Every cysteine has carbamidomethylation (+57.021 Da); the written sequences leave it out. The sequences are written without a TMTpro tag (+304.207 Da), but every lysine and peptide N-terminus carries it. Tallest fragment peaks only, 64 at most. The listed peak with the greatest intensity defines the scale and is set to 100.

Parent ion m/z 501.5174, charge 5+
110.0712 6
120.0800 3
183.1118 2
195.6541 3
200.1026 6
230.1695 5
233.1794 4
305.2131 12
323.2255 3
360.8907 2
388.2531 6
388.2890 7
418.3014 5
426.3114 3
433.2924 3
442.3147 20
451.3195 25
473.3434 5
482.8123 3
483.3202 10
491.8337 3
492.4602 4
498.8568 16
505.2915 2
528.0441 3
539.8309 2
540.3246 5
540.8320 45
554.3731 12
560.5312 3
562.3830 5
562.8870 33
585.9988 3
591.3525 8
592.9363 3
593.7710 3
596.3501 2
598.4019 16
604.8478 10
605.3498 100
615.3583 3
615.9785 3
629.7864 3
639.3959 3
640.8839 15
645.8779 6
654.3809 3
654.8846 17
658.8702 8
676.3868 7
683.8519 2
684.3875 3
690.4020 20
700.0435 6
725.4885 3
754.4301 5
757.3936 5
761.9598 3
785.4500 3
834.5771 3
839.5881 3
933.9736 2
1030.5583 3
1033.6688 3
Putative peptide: LKDDEVAQLKK
ID confidence: 99%
Theoretical neutral mass: 2502.5528 Da | Backbone bonds with an ion: 9 of 10 | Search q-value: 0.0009 | Taxon: Homo sapiens | Order not fixed by the main ion series: K2-D3
Marked peaks: 200.10: AQ internal | 305.21: tag ion | 418.30: b1 | 442.31: y2^2+ | 451.32: y1 | 483.32: b3^2+ | 498.86: y3^2+ | 540.83: b4^2+ | 554.37: y4-NH3^2+ | 562.89: y4^2+ | 596.35: b5-H2O^2+ | 598.40: y5^2+ | 605.35: b5^2+ | 645.88: b6-H2O^2+ | 654.88: b6^2+ | 690.40: b7^2+ | 754.43: b8^2+

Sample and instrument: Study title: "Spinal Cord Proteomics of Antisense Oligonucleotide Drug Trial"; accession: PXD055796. Sampled organism(s): Homo sapiens. Conditions of this sample: run type: fraction series; material: spinal cord tissue; extract: high-pH reversed-phase peptide fraction; fraction: 23. Digestion protease: trypsin. The instrument in this experiment was Orbitrap Astral; ions were fragmented by HCD.